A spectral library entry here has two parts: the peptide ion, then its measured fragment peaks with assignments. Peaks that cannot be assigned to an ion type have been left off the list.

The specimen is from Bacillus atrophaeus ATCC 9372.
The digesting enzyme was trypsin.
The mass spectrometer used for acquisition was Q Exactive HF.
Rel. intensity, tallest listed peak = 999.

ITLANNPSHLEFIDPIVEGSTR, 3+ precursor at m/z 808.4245
* (175.12,82) y1
* (187.14,217) a2
* (197.13,111) b2-H2O
* (215.14,200) b2
* (310.21,166) b3-H2O
* (420.22,175) y4
* (429.74,186) y8^2+
* (549.26,194) y5
* (648.33,347) y6
* (761.40,98) y7
* (858.47,999) y8
* (898.95,61) y16^2+
* (899.46,92) y16^2+ isotope
* (973.49,368) y9
* (1048.52,98) y19^2+
* (1086.57,76) y10
* (1105.06,162) y20^2+
* (1155.58,74) y21^2+
* (1190.60,103) b11
* (1233.64,127) y11
* (1337.66,109) b12
* (1362.66,102) y12
* (1475.76,67) y13
* (1565.77,111) b14
Chance of being right: 0.99

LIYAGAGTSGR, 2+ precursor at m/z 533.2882
* (86.10,920) immonium L/I
* (112.09,35) immonium R-NH3
* (136.08,454) immonium Y
* (159.08,33) internal GT
* (175.12,83) y1
* (199.18,999) a2
* (207.11,211) internal YA-CO
* (227.17,513) b2
* (235.11,137) internal YA
* (249.16,35) internal IY-CO
* (277.15,34) internal IY
* (292.13,50) internal YAG
* (319.17,32) y3
* (363.17,37) internal YAGA
* (390.24,93) b3
* (477.24,230) y5
* (548.28,118) y6
* (587.29,31) y7-H2O
* (605.30,815) y7
* (676.34,535) y8
* (821.39,35) y9-H2O
* (839.40,852) y9
Chance of being right: 0.99

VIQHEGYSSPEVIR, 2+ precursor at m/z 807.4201
* (175.12,292) y1
* (185.17,193) a2
* (607.32,388) b5
* (613.37,172) y5
* (637.31,639) y11^2+
* (692.34,332) y12-H2O^2+
* (692.83,427) y12-NH3^2+
* (700.40,195) y6
* (787.43,253) y7
* (798.91,157) prec-NH3^2+
* (1007.52,999) y9
* (1136.55,691) y10
* (1273.60,278) y11
Chance of being right: 0.99

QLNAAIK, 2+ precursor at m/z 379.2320
* (84.04,277) immonium Q-NH3
* (84.08,414) immonium K-NH3
* (86.10,977) immonium L/I
* (87.06,173) immonium N
* (101.07,178) a1
* (129.10,572) y1-H2O
* (130.09,649) y1-NH3
* (147.11,999) y1
* (186.09,164) internal NA
* (214.15,202) a2
* (224.14,122) b2-H2O
* (225.12,193) b2-NH3
* (257.12,239) internal NAA
* (260.20,384) y2
* (331.23,361) y3
* (339.17,452) b3-NH3
* (370.23,795) prec-H2O^2+
* (402.27,252) y4
* (409.22,276) b4-H2O
* (410.20,224) b4-NH3
* (480.25,558) b5-H2O
* (499.28,171) y5-NH3
* (516.31,374) y5
Chance of being right: 0.99

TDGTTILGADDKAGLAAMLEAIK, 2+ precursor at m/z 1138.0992
* (260.20,152) y2
* (331.23,260) y3
* (357.14,116) b4-H2O
* (458.19,343) b5-H2O
* (460.28,183) y4
* (561.29,163) a6
* (571.27,451) b6-H2O
* (573.36,150) y5
* (589.28,307) b6
* (684.36,213) b7-H2O
* (702.37,144) b7
* (704.40,143) y6
* (775.44,124) y7
* (786.40,124) b17^2+
* (787.42,105) y16^2+
* (843.96,265) y17^2+
* (846.47,179) y8
* (900.50,106) y18^2+
* (951.03,112) y19^2+
* (1016.58,289) y10
* (1030.06,357) y21^2+
* (1087.62,257) y11
* (1129.10,159) prec-H2O^2+
* (1215.72,252) y12
* (1259.62,117) b13
* (1330.74,243) y13
* (1428.75,180) y14-NH3
* (1445.77,254) y14
* (1516.81,213) y15
* (1573.83,999) y16
* (1686.91,481) y17
Chance of being right: 0.99